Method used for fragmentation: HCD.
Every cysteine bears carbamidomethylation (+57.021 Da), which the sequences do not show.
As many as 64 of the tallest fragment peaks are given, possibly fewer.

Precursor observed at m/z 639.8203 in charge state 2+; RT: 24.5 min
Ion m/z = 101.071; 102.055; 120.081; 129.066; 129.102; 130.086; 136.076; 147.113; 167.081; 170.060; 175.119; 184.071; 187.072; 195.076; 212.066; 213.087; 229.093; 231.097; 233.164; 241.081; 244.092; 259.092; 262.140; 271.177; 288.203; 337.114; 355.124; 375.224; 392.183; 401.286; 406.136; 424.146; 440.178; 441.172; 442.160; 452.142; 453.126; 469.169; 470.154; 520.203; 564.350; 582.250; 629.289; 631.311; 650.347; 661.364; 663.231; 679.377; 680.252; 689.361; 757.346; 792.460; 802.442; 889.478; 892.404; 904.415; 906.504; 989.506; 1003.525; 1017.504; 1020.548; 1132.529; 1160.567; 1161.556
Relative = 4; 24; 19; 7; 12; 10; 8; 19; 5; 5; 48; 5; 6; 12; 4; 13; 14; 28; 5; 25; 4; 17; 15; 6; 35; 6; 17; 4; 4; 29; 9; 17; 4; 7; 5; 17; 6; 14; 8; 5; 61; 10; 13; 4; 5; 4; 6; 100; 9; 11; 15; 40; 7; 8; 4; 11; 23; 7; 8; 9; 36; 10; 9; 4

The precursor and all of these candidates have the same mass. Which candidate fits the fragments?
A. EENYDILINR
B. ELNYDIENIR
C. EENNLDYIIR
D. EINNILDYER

Option C. Looking at matched b and y ions, we get 4 for A, 2 for B, 9 for C and 2 for D.

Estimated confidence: near certain
Assigned peaks: 175.119 y1+; 288.203 y2+; 401.286 y3+; 564.350 y4+; 679.377 y5+; 792.460 y6+; 906.504 y7+; 1020.548 y8+; 259.092 b2+; 271.177 y2-NH3+; 661.364 y5-H2O+; 889.478 y7-NH3+; 1003.525 y8-NH3+; 241.081 b2-H2O+; 355.124 b3-H2O+; 469.169 b4-H2O+; 470.154 b4-NH3+; 582.250 b5-H2O+; 102.055 a1+; 231.097 a2+; 631.311 parent-NH3++; 229.093 int(NN); 244.092 int(EN); 392.183 int(LDY); 136.076 imm Y